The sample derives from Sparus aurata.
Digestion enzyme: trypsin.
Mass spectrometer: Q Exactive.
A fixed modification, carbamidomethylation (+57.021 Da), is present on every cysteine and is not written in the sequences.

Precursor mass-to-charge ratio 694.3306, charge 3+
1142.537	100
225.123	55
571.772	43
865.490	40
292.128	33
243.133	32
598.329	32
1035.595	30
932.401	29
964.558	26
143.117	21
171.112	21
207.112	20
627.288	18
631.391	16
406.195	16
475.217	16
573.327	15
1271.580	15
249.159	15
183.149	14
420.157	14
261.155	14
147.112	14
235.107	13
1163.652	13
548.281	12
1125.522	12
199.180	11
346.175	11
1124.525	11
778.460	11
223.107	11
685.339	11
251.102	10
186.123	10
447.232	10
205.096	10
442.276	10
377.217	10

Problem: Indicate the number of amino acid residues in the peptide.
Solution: 17 residues long.

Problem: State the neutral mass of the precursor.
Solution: With 1.00728 as the proton mass, (m/z − 1.00728) × 3 = 2079.970 Da.

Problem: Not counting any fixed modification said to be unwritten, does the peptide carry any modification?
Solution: Yes, specifically acetylation on the N-terminus.

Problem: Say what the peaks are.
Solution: [(1142.537, "y9+"), (225.123, "b2-H2O+"), (571.772, "y9++"), (292.128, "int SFG"), (243.133, "b2+"), (932.401, "y7+"), (143.117, "int GL-CO"), (171.112, "int GL"), (207.112, "int SF-CO"), (627.288, "y10-H2O++"), (406.195, "b3+"), (475.217, "b4-H2O+"), (1271.580, "y10+"), (261.155, "y2+"), (147.112, "y1+"), (235.107, "int SF"), (548.281, "y4+"), (1125.522, "y9-H2O+ 13C"), (1124.525, "y9-H2O+"), (223.107, "int YS-CO"), (685.339, "y5+"), (251.102, "int YS"), (447.232, "y3+"), (205.096, "int FG")]

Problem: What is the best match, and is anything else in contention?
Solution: [Acetyl]-SLYSFGLEPLSCHTWNK [99%]

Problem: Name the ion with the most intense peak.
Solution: The signal at m/z 1142.537 is annotated y9+: the last 9 residues (PLSCHTWNK), charge 1+.

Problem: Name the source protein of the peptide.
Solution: Actin-related protein 2/3 complex subunit (zgc:86896, A0A671UDP1), residues 2 to 18.